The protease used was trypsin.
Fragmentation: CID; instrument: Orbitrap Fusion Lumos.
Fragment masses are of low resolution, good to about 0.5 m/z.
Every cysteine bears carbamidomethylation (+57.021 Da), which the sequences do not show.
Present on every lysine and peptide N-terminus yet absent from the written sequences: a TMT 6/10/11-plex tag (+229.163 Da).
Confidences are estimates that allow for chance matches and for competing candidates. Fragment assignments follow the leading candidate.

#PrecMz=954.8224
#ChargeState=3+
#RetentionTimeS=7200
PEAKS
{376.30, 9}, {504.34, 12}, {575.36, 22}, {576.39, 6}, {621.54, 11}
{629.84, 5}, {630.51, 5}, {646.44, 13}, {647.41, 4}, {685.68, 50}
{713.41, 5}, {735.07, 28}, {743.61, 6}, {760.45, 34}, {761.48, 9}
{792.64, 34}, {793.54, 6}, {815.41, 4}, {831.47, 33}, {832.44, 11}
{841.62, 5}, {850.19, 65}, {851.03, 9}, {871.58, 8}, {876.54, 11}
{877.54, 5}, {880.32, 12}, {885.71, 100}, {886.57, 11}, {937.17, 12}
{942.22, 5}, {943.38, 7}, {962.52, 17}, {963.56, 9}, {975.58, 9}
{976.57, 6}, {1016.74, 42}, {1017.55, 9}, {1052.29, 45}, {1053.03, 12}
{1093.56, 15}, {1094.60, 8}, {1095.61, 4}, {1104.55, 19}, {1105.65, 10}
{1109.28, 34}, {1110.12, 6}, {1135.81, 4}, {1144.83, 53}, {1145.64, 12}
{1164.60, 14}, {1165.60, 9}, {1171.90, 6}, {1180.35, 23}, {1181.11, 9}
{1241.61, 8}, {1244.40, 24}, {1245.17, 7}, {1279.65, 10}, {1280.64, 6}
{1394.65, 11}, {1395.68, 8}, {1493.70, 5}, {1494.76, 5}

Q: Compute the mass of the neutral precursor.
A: Multiplying (m/z − 1.00728) by 3 gives a neutral mass of 2861.445 Da.

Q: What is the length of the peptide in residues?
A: 21 residues.

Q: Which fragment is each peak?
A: y1 at 376.30, y2 at 504.34, y3 at 575.36, y4 at 646.44, y5 at 760.45, y6 at 831.47, y7 at 962.52, y8 at 1093.56, y9 at 1164.60, y10 at 1279.65, y11 at 1394.65, y12 at 1493.70, y14++ at 880.32, b4 at 713.41, b5 at 876.54, b6 at 975.58, b7 at 1104.55, b8 at 1241.61, b8++ at 621.54, b9++ at 685.68, b10++ at 735.07, b11++ at 792.64, b12++ at 850.19, b13++ at 885.71, b15++ at 1016.74, b16++ at 1052.29, b17++ at 1109.28, b18++ at 1144.83, b19++ at 1180.35, b20++ at 1244.40, y3 M+1 at 576.39, y4 M+1 at 647.41, y5 M+1 at 761.48, y6 M+1 at 832.44, b5 M+1 at 877.54, y7 M+1 at 963.56, b6 M+1 at 976.57, y8 M+1 at 1094.60, b7 M+1 at 1105.65, y9 M+1 at 1165.60, y10 M+1 at 1280.64, y11 M+1 at 1395.68, y12 M+1 at 1494.76

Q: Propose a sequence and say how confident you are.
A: ILQEYVEHQVDDAMMANAAQK
Confidence in the match: very high, 99%

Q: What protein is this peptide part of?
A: Asparagine synthetase [glutamine-hydrolyzing] (ASNS, P08243), residues 484 to 504.

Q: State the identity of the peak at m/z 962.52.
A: The annotation at m/z 962.52 is y7, which stands for the last 7 residues (MANAAQK), charge 1+.

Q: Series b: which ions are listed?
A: b4, b5, b6, b7, b8, b9, b10, b11, b12, b13, b15, b16, b17, b18, b19 and b20.